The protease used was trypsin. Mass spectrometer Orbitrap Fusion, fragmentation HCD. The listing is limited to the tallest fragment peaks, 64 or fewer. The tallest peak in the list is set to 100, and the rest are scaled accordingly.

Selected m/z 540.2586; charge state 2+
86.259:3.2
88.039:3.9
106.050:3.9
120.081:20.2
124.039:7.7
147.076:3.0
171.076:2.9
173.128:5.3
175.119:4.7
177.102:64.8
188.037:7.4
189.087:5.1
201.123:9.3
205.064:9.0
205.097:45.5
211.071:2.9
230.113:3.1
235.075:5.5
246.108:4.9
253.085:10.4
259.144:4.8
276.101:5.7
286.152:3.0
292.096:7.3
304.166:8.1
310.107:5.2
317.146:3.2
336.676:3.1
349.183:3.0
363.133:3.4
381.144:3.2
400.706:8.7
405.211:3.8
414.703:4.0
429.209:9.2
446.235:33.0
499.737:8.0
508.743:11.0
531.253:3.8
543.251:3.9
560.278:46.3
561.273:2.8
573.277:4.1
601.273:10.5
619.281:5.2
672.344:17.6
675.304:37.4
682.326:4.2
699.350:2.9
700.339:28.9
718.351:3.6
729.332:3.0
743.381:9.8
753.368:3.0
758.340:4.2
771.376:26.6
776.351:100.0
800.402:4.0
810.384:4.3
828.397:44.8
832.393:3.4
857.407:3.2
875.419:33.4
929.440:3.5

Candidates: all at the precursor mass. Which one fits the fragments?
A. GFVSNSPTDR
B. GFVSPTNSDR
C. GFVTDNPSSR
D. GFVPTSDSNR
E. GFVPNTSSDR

Candidate C: GFVTDNPSSR. b and y ions matched: 5 for A, 5 for B, 10 for C, 5 for D and 5 for E.

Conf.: 99%
Assigned peaks: 175.119: y1; 349.183: y3; 446.235: y4; 560.278: y5; 675.304: y6; 776.351: y7; 875.419: y8; 205.097: b2; 304.166: b3; 405.211: b4; 429.209: y4-NH3; 543.251: y5-NH3; 758.340: y7-H2O; 857.407: y8-H2O; 286.152: b3-H2O; 177.102: a2; 531.253: p-H2O²⁺; 173.128: internal-VT-CO; 201.123: internal-VT; 88.039: Imm-D; 120.081: Imm-F